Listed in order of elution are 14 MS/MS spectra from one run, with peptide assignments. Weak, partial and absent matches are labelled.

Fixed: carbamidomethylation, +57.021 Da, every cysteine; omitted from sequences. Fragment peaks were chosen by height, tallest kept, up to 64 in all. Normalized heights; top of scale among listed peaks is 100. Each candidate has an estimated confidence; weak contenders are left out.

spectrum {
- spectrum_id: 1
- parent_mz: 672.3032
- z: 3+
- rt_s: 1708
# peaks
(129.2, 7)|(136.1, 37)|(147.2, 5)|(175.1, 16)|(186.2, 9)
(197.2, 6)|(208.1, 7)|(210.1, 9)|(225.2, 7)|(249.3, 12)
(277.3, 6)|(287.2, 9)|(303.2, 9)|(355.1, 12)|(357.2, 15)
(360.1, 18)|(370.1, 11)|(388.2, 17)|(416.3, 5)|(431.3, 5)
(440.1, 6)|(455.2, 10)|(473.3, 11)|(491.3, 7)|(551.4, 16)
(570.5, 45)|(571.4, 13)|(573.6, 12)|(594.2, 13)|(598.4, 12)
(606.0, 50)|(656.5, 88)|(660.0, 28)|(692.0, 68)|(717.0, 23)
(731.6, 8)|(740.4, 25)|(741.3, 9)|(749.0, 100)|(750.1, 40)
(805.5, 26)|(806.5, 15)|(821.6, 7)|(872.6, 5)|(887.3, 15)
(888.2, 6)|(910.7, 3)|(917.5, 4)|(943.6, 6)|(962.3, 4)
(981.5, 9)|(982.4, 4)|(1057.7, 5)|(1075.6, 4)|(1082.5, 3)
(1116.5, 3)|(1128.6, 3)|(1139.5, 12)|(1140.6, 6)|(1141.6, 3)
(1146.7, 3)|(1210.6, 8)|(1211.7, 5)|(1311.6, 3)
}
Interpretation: ETSEADADGDYESVSRKR - very likely, 85%
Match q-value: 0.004
Residues whose order the peaks leave open: T2-A5, D8-G9, D10-Y11, E12-R16
Fragment ions: 175.1 is y1, 303.2 is y2, 431.3 is y7 2+, 1139.5 is y9, 570.5 is y9 2+, 1311.6 is y11, 656.5 is y11 2+, 692.0 is y12 2+, 749.0 is y13 2+, 943.6 is y17 2+, 740.4 is y13-H2O 2+, 136.1 is imm Y, 1140.6 is y9 isotope

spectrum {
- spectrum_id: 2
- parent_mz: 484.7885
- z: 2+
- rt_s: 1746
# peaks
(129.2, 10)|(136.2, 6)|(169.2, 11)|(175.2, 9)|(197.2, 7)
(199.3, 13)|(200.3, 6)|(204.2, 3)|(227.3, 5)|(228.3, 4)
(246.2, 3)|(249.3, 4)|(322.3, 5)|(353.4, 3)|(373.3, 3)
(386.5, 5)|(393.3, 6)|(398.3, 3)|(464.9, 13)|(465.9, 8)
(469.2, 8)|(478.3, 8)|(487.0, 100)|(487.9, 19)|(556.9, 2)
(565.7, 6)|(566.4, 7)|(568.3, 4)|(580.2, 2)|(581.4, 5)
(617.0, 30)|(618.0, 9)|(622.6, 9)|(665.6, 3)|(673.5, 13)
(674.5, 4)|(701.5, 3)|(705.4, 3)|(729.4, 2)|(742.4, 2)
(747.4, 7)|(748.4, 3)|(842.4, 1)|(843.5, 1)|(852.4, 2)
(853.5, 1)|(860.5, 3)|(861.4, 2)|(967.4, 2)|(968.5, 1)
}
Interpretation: no confident match

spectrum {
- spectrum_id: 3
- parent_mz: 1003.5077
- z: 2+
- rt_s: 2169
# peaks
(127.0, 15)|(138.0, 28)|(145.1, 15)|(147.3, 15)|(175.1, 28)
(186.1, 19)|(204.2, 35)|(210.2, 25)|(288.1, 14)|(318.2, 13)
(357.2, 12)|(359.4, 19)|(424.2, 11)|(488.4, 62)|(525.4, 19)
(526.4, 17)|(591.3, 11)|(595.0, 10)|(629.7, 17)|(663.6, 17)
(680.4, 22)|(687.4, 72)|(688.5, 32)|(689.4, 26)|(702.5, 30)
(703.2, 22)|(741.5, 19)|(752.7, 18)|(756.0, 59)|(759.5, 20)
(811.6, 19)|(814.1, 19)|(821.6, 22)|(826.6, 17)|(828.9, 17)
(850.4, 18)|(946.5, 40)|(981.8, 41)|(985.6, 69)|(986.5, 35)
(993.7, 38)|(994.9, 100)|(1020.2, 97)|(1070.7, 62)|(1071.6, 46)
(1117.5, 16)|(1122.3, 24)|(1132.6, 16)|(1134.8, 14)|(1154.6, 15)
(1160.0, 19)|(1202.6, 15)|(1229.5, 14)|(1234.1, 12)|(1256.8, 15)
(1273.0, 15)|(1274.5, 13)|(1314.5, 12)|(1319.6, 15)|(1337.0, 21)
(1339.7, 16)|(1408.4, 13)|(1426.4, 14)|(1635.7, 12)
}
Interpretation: APSSKTDAASAFLASLEDPK - toss-up, 60%
Fragment ions: 147.3 is y1, 359.4 is y3, 488.4 is y4, 759.5 is y7, 1319.6 is y13, 687.4 is b7, 1134.8 is b12, 811.6 is b9-H2O, 1117.5 is b12-NH3, 741.5 is b8-NH3 or y7-H2O, 994.9 is p-H2O 2+

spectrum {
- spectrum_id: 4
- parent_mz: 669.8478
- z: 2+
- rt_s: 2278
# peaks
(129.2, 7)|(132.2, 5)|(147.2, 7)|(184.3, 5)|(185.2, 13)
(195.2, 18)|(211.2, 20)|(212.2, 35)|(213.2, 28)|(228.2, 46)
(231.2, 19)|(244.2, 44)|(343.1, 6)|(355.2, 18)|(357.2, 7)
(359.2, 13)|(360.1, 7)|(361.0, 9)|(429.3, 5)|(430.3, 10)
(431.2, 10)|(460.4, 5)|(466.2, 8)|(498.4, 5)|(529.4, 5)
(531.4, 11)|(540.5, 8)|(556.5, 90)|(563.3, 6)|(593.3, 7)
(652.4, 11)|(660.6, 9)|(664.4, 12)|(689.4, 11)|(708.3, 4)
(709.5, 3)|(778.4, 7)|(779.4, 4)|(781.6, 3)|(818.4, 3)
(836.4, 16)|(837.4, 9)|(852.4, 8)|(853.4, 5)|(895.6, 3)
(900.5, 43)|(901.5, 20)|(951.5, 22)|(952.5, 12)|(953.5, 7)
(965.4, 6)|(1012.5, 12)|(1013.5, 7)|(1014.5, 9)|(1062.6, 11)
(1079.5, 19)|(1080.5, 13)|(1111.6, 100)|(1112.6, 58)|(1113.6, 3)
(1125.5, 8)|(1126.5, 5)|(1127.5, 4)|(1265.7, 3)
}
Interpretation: VQPNPDEVAEIK - likely, 70%
Fragment ions: 147.2 is y1, 460.4 is y4, 900.5 is y8, 1014.5 is y9, 1111.6 is y10, 556.5 is y10 2+, 228.2 is b2, 1079.5 is b10, 129.2 is y1-H2O, 211.2 is b2-NH3, 1062.6 is b10-NH3, 901.5 is y8 isotope, 1080.5 is b10 isotope, 1112.6 is y10 isotope

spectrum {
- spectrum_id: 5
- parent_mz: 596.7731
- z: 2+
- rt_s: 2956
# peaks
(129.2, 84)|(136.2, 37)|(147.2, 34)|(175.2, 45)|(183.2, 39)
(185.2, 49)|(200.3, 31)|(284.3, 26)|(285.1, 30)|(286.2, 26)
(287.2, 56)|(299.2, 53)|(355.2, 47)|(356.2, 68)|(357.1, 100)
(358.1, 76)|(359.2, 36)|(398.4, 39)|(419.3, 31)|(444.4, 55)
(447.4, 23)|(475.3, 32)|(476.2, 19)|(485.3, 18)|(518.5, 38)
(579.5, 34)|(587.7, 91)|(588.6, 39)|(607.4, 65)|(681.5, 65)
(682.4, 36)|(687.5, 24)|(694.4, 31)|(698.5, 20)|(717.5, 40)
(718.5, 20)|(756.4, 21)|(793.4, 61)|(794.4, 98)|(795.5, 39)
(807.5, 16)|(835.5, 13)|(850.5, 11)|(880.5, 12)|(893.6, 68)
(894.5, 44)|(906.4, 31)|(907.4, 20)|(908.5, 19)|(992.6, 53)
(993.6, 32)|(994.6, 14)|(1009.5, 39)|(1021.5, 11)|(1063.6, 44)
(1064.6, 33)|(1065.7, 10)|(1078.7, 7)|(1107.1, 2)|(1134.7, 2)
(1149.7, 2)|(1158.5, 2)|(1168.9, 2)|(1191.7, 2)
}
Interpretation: not identified

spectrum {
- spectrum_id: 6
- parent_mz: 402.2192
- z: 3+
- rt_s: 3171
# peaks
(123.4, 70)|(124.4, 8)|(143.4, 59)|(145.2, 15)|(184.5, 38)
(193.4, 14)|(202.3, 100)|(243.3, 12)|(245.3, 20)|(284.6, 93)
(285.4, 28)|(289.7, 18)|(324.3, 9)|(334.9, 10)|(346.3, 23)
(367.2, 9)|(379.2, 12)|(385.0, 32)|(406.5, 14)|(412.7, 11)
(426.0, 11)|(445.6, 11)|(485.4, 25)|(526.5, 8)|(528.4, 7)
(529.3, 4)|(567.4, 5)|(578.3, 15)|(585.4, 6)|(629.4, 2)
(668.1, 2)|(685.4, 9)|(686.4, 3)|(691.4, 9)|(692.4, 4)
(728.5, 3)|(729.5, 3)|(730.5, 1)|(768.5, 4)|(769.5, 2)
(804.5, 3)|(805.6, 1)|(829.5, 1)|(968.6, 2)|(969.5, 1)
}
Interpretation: VPSTEIDKSTK - likely, 65%
Fragment ions: 578.3 is y5, 289.7 is y5 2+, 691.4 is y6, 346.3 is y6 2+, 385.0 is b4, 367.2 is b4-H2O, 193.4 is y5 3+ or b4 2+, 692.4 is y6 isotope

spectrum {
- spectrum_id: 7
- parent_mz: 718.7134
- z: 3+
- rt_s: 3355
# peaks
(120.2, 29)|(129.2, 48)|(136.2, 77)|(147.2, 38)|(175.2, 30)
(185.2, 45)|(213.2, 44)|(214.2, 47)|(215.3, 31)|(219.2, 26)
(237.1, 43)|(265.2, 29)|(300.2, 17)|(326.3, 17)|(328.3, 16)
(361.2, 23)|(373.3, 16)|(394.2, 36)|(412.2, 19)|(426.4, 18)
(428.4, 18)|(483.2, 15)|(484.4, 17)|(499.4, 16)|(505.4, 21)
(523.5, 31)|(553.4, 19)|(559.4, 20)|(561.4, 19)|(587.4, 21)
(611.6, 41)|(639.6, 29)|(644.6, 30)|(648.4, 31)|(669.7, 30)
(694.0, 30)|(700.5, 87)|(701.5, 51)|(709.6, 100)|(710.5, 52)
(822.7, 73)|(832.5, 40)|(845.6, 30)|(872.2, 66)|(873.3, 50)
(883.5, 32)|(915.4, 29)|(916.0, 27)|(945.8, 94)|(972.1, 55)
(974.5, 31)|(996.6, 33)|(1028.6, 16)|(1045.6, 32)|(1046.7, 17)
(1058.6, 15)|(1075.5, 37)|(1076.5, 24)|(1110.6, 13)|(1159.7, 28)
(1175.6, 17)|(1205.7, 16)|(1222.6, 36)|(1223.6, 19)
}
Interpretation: YTFVEQVKNPNSCTILIK - near certain, 99%
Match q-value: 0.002
Residues whose order the peaks leave open: Y1-T2, E5-Q6, P10-C13, T14-I15
Fragment ions: 147.2 is y1, 373.3 is y3, 587.4 is y5, 1045.6 is y9, 523.5 is y9 2+, 1159.7 is y10, 644.6 is y11 2+, 694.0 is y12 2+, 822.7 is y14 2+, 872.2 is y15 2+, 945.8 is y16 2+, 265.2 is b2, 412.2 is b3, 129.2 is y1-H2O, 1028.6 is y9-NH3, 237.1 is a2, 483.2 is a4, 120.2 is imm F, 136.2 is imm Y, 1046.7 is y9 isotope

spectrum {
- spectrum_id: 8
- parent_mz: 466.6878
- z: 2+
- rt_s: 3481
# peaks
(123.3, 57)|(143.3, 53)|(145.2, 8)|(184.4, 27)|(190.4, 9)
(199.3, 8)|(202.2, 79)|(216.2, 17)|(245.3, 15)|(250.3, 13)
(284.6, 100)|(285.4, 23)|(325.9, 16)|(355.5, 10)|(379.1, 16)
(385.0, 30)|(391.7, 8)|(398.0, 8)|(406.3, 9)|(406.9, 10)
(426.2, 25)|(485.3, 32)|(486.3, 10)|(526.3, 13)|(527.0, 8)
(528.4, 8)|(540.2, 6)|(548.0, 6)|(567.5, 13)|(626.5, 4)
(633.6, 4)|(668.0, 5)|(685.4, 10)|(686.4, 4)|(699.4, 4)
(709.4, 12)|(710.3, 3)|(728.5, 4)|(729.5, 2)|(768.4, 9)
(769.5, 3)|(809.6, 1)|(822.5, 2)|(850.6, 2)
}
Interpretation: no confident match

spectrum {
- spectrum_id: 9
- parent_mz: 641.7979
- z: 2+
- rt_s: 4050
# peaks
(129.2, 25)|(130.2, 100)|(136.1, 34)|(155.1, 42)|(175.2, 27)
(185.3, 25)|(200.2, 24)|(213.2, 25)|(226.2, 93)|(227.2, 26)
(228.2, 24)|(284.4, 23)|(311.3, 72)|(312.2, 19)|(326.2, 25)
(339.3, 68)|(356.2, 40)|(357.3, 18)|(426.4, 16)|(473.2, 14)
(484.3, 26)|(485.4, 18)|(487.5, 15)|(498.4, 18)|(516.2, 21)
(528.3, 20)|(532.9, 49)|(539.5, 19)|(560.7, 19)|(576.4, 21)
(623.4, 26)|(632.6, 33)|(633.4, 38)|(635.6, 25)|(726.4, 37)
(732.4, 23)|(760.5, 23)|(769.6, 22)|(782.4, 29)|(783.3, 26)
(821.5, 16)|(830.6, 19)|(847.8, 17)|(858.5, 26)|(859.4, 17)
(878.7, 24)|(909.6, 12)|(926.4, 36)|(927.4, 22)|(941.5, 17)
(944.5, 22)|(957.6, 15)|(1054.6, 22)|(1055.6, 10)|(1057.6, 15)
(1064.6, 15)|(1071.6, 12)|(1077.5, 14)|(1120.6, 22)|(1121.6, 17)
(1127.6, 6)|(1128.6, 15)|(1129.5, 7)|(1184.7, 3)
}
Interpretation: unknown

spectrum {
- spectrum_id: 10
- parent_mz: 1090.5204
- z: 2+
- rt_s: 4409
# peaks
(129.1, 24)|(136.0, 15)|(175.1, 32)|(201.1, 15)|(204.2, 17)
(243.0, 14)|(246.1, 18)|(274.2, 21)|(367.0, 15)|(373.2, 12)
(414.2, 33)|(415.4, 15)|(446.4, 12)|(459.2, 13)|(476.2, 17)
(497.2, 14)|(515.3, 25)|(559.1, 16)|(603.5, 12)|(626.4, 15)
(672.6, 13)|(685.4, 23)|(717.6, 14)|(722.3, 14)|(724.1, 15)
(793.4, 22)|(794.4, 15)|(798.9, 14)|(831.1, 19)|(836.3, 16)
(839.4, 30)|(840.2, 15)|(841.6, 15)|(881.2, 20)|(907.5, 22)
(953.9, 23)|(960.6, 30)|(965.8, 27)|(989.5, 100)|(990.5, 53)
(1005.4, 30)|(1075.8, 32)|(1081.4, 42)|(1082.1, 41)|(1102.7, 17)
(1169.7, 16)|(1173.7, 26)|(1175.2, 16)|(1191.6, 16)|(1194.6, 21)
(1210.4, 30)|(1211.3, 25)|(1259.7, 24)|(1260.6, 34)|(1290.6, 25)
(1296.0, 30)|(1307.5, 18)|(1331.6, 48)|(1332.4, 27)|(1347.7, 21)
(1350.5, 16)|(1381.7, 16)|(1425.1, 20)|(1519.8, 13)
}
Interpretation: not identified

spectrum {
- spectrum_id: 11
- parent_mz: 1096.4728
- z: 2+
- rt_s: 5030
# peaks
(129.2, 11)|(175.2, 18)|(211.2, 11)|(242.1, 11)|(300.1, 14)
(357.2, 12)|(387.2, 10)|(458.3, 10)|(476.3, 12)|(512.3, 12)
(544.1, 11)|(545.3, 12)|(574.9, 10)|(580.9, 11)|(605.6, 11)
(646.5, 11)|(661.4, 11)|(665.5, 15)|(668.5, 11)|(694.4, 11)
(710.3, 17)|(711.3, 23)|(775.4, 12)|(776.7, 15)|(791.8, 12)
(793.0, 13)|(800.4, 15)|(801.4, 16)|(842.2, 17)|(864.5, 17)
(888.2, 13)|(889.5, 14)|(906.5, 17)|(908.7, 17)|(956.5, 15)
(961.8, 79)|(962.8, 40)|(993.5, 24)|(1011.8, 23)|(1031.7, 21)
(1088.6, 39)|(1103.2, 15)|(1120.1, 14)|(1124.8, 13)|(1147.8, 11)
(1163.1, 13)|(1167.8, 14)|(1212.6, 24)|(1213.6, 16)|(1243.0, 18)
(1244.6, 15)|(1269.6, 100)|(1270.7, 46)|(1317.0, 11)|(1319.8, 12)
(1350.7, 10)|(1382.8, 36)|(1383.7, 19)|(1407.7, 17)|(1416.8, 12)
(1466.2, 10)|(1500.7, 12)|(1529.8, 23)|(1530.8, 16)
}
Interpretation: unidentified

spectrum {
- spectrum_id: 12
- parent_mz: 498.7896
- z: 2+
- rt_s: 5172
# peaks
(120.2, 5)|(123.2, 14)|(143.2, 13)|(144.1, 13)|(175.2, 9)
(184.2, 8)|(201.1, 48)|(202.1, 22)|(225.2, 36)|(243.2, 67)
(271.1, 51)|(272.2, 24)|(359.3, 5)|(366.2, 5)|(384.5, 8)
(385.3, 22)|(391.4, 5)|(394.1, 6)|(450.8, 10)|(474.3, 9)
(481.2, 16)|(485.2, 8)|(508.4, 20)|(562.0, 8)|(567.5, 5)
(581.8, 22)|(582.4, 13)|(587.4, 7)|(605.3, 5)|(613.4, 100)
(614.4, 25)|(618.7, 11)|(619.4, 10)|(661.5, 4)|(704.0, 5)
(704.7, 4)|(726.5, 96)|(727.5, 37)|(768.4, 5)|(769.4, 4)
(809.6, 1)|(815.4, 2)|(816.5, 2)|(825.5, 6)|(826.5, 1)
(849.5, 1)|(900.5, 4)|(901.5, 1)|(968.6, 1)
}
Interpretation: not identified

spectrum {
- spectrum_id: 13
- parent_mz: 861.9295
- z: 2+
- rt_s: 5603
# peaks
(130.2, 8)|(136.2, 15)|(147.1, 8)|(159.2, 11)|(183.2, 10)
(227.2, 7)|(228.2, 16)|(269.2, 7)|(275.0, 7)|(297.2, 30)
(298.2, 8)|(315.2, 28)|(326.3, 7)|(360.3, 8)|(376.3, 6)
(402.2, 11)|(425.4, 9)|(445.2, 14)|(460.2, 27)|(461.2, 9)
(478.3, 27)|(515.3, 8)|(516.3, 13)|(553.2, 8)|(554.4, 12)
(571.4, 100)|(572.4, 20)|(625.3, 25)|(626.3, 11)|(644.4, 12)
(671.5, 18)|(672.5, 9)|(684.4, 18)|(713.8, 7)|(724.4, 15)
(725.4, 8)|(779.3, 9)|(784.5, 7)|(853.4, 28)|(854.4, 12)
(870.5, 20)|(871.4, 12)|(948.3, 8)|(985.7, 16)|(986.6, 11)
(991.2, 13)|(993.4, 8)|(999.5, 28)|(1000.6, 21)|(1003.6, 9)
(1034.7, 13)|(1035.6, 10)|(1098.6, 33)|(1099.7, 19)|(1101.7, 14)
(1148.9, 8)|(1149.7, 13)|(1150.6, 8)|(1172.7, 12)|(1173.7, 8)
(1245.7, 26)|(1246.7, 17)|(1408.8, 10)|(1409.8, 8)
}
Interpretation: no peptide assigned

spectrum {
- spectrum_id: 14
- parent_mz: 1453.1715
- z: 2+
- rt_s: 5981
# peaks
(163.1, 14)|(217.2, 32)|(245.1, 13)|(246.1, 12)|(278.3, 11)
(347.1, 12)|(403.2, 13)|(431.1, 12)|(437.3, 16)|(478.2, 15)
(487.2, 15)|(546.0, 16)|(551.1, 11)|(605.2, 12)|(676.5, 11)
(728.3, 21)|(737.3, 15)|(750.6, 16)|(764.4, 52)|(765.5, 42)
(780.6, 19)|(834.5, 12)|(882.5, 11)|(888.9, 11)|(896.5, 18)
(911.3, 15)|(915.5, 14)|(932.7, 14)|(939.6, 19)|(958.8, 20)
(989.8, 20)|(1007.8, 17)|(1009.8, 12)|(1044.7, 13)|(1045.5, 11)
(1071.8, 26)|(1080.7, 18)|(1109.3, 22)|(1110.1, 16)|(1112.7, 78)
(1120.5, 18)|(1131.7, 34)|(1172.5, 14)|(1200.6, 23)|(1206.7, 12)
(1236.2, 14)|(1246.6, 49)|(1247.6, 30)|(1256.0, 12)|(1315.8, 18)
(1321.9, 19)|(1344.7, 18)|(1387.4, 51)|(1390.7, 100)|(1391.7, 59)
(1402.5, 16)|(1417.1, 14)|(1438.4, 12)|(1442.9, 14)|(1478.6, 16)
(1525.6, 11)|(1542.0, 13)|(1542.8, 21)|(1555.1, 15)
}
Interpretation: none found

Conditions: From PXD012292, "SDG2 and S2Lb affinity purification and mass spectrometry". The sample was taken from Arabidopsis thaliana. Affinity purification-mass spectrometry was used to identify proteins interacting with the Arabidopsis histone H3K4 methyltransferase SDG2 and the COMPASS-like subunit S2Lb. Immunoprecipitates from myc-SDG2 and S2Lb-GFP expressing seedlings were compared with wild-type seedling controls across biological replicates. Anti-GFP or anti-MYC trap immunoprecipitation from 10-day-old seedlings in modified RIPA buffer; single SDS-PAGE gel slice, in-gel trypsin/LysC digestion; nanoLC C18 100-min gradient on Orbitrap Fusion, HCD MS/MS in ion trap. Conditions of this sample: material: seedlings; time: 10 days old. Proteolytic enzyme: trypsin. Recorded on Orbitrap Fusion. MS2 resolution: low (0.5 m/z tolerance).